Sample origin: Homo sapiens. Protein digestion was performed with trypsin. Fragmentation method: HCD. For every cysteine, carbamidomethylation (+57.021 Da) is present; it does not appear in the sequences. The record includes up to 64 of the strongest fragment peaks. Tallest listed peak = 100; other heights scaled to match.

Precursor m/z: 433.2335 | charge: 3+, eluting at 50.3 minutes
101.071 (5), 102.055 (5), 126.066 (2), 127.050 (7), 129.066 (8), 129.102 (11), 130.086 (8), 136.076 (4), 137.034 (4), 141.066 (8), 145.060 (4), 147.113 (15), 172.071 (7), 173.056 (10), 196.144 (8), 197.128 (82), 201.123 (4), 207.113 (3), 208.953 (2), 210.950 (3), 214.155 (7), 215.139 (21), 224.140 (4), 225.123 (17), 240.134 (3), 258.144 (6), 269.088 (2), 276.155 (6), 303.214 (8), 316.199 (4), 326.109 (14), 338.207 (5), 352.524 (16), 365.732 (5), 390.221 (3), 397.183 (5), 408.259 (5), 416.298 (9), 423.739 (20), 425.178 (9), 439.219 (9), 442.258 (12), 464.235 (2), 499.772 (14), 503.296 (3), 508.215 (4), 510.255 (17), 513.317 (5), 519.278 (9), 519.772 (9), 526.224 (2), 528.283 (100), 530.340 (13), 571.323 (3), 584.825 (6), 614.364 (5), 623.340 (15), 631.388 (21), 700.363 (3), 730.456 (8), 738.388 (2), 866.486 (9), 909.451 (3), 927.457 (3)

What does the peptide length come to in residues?
11 amino acid residues.

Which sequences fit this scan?
1. ELGDH(ox)VTNLRK, probability 0.90

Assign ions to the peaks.
102.055 → a1+
129.102 → y1-H2O+
130.086 → y1-NH3+
145.060 → int(GD-CO)
147.113 → y1+
173.056 → int(GD)
201.123 → int(VT)
215.139 → a2+
225.123 → b2-H2O+
269.088 → int(DH(ox))
303.214 → y2+
316.199 → y5++
326.109 → int(GDH(ox))
352.524 → y9+++
365.732 → y6++
390.221 → y10+++
416.298 → y3+
425.178 → int(GDH(ox)V)
442.258 → y7++
499.772 → y8++
513.317 → y4-NH3+
519.278 → y9-H2O++
519.772 → y9-NH3++
528.283 → y9++
530.340 → y4+
584.825 → y10++
614.364 → y5-NH3+
631.388 → y5+
730.456 → y6+
866.486 → y7-NH3+